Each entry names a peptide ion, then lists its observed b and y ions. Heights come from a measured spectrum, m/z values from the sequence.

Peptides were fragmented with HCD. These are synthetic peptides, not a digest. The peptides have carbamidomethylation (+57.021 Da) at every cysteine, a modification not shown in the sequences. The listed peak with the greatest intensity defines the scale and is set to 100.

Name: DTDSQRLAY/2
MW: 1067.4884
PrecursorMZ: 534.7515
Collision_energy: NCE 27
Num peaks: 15
182.08 100 y1
217.08 34 b2
253.12 23 y2
332.11 5 b3
352.15 9 b6^2
408.70 5 b7^2
419.14 5 b4
522.30 9 y4
650.36 16 y5
703.30 14 b6
737.39 41 y6
816.38 25 b7
852.42 86 y7
887.42 57 b8
953.47 14 y8

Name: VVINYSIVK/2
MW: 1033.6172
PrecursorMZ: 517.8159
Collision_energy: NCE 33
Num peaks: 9
147.11 17 y1
199.14 47 b2
246.18 11 y2
359.27 9 y3
446.30 14 y4
609.36 20 y5
723.40 53 y6
836.49 100 y7
935.56 16 y8

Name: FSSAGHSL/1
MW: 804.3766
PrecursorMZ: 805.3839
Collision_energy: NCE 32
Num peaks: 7
356.19 87 y3
413.21 37 y4
484.25 23 y5
571.28 25 y6
587.26 100 b6
658.32 16 y7
674.29 67 b7

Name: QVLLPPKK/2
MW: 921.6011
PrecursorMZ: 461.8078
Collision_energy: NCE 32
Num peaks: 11
147.11 9 y1
228.13 8 b2
235.16 2 y4^2
275.21 3 y2
341.22 13 b3
372.26 11 y3
454.30 1 b4
469.31 100 y4
582.40 11 y5
695.48 17 y6
794.55 2 y7

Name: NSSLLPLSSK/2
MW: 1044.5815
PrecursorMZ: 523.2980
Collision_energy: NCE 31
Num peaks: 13
147.11 6 y1
202.08 33 b2
234.14 5 y2
289.11 7 b3
321.18 16 y3
402.20 3 b4
434.26 4 y4
515.28 2 b5
531.31 100 y5
644.40 40 y6
757.48 28 y7
844.51 40 y8
931.55 7 y9